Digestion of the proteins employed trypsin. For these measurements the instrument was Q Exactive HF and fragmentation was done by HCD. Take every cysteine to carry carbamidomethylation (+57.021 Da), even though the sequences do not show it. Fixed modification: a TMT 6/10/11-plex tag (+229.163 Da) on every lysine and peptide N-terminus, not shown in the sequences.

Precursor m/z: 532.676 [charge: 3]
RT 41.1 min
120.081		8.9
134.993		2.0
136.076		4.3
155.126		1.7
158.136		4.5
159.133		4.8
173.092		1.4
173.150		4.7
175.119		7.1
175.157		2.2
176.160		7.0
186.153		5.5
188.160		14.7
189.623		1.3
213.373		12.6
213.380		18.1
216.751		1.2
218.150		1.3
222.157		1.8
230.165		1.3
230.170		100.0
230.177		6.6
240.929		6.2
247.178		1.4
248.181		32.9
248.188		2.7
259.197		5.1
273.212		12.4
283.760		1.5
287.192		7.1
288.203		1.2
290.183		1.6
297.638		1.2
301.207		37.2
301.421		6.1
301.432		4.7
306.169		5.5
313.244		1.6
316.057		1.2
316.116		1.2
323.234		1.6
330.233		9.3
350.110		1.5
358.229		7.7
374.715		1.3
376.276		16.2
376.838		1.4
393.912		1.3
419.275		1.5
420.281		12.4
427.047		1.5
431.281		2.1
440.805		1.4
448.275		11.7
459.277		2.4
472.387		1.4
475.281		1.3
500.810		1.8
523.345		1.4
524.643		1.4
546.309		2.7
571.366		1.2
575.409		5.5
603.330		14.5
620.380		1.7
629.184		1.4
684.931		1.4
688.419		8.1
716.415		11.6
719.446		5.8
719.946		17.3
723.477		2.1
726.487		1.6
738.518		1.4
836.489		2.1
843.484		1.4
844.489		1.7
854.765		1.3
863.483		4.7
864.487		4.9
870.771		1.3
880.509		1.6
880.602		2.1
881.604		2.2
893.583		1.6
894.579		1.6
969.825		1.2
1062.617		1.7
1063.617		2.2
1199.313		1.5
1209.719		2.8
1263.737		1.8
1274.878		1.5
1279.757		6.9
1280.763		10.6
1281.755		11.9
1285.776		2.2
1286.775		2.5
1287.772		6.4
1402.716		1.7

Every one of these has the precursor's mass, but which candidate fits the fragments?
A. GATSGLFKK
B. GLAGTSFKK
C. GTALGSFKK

Select A (GATSGLFKK). Per candidate, the matched b and y ions number 10 for A, 6 for B and 7 for C.

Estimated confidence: firm
Explained peaks:
120.081: Imm-F
230.170: cleaved tag
259.197: a1
287.192: b1
330.233: a2
358.229: b2
376.276: y1
431.281: a3
440.805: y3^2+
459.277: b3
546.309: b4
603.330: b5
688.419: a6
716.415: b6
863.483: b7
864.487: b7 M+1
880.602: y3
881.604: y3 M+1